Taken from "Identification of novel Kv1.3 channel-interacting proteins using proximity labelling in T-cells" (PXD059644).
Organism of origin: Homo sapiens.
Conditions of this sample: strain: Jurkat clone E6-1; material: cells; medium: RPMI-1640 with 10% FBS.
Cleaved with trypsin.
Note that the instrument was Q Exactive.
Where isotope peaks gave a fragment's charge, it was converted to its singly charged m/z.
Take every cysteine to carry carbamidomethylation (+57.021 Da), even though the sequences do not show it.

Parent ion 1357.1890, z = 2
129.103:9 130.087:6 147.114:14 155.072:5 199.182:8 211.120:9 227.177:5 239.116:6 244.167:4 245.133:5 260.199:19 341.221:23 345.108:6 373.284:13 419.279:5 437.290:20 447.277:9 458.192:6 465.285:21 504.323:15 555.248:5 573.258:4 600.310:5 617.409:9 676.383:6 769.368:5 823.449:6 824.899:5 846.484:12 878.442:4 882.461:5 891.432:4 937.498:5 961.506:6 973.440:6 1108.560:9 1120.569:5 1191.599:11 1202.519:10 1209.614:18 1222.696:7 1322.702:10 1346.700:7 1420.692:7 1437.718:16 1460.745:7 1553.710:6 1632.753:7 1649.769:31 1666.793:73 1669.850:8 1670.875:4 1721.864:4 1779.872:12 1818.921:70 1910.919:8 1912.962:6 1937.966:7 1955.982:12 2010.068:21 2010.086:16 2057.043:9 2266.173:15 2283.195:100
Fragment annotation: 147.114 is y1; 244.167 is y2; 341.221 is y3; 1222.696 is y11; 2010.068 is y18; 129.103 is y1-H2O; 130.087 is y1-NH3; 573.258 is b6-H2O
Suggested sequence: ATSTTELPPEYLTSPLSQQSQLPPK (60%)
Observed mass: 2712.363 Da